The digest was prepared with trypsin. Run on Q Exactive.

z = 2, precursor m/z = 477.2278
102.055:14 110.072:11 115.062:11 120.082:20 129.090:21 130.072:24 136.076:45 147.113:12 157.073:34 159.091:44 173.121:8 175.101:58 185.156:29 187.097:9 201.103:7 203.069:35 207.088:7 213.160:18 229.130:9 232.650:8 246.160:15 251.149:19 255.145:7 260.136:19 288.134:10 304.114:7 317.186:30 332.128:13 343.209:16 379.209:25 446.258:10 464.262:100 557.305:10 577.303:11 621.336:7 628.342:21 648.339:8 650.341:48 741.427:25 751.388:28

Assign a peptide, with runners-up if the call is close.
SDTWFAAR
Est. probability: 0.98
Alternative assignments: -

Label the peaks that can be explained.
120.082 [immonium F], 159.091 [immonium W], 203.069 [b(2)], 229.130 [y(2)-NH3], 304.114 [b(3)], 464.262 [y(4)], 650.341 [y(5)], 751.388 [y(6)]

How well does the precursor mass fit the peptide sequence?
The calculated m/z comes out at 477.2274, for an error of +0.8 ppm.